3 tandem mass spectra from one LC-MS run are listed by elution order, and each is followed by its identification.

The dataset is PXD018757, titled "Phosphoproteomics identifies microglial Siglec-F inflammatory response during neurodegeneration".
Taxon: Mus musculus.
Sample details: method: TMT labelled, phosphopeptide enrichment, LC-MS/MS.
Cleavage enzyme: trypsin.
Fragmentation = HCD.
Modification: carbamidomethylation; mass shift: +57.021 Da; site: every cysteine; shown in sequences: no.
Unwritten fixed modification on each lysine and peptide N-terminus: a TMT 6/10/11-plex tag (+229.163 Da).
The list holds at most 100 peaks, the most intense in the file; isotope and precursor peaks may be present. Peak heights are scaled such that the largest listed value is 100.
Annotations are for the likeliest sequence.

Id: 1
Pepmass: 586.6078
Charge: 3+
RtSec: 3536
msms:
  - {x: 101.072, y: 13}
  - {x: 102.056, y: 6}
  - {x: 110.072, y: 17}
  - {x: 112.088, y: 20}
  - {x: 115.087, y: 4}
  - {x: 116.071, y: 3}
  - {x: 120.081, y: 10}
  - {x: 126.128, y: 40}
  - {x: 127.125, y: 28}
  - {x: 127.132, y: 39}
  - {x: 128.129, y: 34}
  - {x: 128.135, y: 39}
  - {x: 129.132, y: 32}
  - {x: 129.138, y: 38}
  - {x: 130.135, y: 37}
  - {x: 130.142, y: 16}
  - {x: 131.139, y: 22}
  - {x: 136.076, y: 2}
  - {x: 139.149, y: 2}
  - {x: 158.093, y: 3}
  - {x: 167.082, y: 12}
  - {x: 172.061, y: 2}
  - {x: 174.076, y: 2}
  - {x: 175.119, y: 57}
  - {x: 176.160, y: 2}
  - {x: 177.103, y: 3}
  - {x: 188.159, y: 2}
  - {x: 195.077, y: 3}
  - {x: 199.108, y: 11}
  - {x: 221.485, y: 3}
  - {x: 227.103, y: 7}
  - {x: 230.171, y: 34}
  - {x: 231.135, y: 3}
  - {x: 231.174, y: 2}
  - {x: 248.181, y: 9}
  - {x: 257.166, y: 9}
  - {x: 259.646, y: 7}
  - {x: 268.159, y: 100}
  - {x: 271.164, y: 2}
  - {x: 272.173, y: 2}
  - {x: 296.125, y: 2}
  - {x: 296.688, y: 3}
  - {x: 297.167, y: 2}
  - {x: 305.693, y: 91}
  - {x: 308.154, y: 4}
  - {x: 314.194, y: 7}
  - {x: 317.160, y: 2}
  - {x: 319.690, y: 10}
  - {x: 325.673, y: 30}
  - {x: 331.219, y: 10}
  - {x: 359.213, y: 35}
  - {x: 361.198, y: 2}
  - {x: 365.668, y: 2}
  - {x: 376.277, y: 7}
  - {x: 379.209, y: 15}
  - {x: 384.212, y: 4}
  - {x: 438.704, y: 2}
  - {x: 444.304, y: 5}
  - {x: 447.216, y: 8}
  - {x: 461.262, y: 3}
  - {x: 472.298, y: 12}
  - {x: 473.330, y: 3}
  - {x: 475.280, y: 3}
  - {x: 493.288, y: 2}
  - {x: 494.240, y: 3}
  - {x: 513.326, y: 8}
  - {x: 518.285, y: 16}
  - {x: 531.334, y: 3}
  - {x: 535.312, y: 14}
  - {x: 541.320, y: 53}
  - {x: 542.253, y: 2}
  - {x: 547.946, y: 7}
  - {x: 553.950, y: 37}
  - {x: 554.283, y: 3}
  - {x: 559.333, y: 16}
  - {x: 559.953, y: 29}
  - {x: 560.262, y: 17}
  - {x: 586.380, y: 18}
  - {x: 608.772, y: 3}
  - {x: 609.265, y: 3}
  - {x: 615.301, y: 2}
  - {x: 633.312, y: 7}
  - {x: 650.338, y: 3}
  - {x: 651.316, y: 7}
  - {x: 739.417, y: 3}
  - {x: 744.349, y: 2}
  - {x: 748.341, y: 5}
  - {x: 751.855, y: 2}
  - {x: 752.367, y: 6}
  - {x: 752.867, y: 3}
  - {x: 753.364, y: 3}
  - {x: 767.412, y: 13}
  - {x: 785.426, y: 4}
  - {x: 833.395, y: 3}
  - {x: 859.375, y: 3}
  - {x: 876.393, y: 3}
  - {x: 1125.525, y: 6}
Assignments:
- 175.119: y1
- 331.219: y2
- 535.312: y4
- 268.159: y4^2
- 650.338: y5
- 325.673: y5^2
- 447.216: y7^2
- 560.262: y9^2
- 359.213: b1
- 472.298: b2
- 158.093: y1-NH3
- 314.194: y2-NH3
- 461.262: y3-NH3
- 231.135: y3-NH3^2
- 518.285: y4-NH3
- 259.646: y4-NH3^2
- 633.312: y5-NH3
- 317.160: y5-NH3^2
- 748.341: y6-NH3
- 876.393: y7-NH3
- 438.704: y7-NH3^2
- 651.316: y11-H3PO4^2
- 541.320: b3-H3PO4
- 767.412: b5-H3PO4
- 1125.525: b8-H3PO4
- 444.304: a2
- 553.950: precursor-H3PO4^3
- 199.108: int PE-CO
- 227.103: int PE
- 361.198: int GFR
- 101.072: immonium Q
- 102.056: immonium E
- 112.088: immonium R-NH3
- 120.081: immonium F
- 230.171: tag ion
- 126.128: reporter
- 127.125: reporter
- 127.132: reporter
- 128.129: reporter
- 128.135: reporter
- 129.132: reporter
- 129.138: reporter
- 130.135: reporter
- 130.142: reporter
- 131.139: reporter
- 231.174: tag ion iso1
- 554.283: precursor-H3PO4^3 iso1
Potential peptides: {"ELS[+79.9663]PEQDDGFRR": 0.99}

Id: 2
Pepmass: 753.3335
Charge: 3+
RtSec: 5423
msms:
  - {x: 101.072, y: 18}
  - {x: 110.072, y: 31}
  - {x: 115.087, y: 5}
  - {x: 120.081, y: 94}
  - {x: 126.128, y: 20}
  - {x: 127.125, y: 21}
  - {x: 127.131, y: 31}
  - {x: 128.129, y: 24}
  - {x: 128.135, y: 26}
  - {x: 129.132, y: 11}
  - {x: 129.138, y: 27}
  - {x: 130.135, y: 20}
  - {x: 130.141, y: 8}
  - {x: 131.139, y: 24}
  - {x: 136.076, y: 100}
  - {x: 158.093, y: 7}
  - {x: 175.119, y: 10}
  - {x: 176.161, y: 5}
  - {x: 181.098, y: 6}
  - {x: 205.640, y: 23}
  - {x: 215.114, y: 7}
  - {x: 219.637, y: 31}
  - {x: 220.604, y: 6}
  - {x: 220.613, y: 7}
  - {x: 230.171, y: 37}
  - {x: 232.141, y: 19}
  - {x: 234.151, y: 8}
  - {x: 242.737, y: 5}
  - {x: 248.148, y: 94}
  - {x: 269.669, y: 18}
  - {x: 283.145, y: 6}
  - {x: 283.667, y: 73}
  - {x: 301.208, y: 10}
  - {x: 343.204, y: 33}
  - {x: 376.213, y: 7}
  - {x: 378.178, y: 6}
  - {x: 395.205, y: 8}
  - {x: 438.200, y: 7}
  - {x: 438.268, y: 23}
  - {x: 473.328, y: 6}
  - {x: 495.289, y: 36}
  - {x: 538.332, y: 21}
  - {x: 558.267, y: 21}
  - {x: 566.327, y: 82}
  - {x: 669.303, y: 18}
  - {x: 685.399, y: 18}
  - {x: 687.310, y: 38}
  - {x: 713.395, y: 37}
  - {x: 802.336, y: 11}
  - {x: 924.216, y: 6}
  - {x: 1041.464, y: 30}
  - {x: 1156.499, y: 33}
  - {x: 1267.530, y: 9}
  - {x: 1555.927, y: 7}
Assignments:
- 175.119: y1
- 232.141: y2
- 395.205: y3
- 558.267: y4
- 687.310: y5
- 802.336: y6
- 301.208: b1
- 438.268: b2
- 219.637: b2^2
- 495.289: b3
- 248.148: b3^2
- 566.327: b4
- 283.667: b4^2
- 713.395: b5
- 158.093: y1-NH3
- 215.114: y2-NH3
- 378.178: y3-NH3
- 669.303: y5-H2O
- 1041.464: y9-H3PO4
- 1156.499: y10-H3PO4
- 538.332: a4
- 685.399: a5
- 101.072: immonium Q
- 110.072: immonium H
- 120.081: immonium F
- 136.076: immonium Y
- 230.171: tag ion
- 126.128: reporter
- 127.125: reporter
- 127.131: reporter
- 128.129: reporter
- 128.135: reporter
- 129.132: reporter
- 129.138: reporter
- 130.135: reporter
- 130.141: reporter
- 131.139: reporter
Potential peptides: {"AHGAFYQDGS[+79.9663]LDEYYGR": 0.99}

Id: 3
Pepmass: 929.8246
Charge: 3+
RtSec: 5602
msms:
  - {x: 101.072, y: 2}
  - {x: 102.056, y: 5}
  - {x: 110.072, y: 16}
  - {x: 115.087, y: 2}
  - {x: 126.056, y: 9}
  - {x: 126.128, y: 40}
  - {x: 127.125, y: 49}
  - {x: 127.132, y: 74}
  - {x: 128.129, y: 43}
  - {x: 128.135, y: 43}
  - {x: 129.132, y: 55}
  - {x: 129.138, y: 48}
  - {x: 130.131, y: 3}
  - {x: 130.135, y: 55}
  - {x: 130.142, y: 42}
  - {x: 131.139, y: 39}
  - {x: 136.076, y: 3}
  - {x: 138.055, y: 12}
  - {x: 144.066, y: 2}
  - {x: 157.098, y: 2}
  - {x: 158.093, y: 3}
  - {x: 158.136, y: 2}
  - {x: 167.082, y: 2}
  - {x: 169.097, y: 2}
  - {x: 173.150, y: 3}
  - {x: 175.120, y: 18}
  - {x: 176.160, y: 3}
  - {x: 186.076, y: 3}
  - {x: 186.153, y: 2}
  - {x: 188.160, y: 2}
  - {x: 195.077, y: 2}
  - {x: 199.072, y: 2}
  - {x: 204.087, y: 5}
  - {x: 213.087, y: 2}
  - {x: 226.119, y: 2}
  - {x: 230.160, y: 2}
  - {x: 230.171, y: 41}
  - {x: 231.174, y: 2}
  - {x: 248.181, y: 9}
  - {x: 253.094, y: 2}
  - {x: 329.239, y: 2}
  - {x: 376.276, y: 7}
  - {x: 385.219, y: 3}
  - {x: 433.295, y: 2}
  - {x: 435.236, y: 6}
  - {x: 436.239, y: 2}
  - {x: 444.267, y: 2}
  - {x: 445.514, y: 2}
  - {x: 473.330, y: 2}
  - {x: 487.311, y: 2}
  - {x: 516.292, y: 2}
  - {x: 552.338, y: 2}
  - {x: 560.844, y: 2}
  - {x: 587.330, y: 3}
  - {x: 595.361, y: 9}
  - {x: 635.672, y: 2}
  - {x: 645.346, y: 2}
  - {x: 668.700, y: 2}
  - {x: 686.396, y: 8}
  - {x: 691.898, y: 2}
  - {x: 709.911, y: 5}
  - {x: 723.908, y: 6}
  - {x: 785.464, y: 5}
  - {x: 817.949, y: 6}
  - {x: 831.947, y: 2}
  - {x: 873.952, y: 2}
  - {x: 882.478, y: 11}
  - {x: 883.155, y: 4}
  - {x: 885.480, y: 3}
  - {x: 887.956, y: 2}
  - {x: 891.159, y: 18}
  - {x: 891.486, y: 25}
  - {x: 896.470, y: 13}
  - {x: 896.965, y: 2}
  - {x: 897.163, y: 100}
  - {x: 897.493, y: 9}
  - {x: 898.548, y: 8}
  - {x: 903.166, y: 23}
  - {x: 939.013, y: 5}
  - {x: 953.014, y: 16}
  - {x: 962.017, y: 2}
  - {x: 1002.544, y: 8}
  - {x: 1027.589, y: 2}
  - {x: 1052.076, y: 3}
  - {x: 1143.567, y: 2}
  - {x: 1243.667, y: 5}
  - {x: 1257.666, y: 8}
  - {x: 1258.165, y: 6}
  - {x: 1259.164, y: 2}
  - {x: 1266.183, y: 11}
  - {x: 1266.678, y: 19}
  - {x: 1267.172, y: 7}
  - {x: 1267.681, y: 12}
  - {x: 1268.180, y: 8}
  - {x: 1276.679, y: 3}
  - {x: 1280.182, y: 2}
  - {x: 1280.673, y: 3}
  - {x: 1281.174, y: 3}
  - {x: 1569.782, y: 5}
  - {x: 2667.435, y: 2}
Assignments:
- 175.120: y1
- 516.292: y6
- 587.330: y7
- 686.396: y8
- 785.464: y9
- 898.548: y10
- 1027.589: y11
- 1243.667: y13
- 560.844: b5^2
- 158.093: y1-NH3
- 385.219: y4-NH3
- 1569.782: y16-H3PO4
- 552.338: b5-NH3^2
- 595.361: b6-H3PO4^2
- 723.908: b8-H3PO4^2
- 831.947: b10-H3PO4^2
- 896.470: b11-H3PO4^2
- 953.014: b12-H3PO4^2
- 1002.544: b13-H3PO4^2
- 1052.076: b14-H3PO4^2
- 897.163: precursor-H3PO4^3
- 101.072: immonium Q
- 102.056: immonium E
- 230.171: tag ion
- 126.128: reporter
- 127.125: reporter
- 127.132: reporter
- 128.129: reporter
- 128.135: reporter
- 129.132: reporter
- 129.138: reporter
- 130.131: reporter
- 130.135: reporter
- 130.142: reporter
- 131.139: reporter
- 231.174: tag ion iso1
- 896.965: b11-H3PO4^2 iso1
- 897.493: precursor-H3PO4^3 iso1
Potential peptides: {"FRETKS[+79.9663]QESEELVVAGGGGLR": 0.95}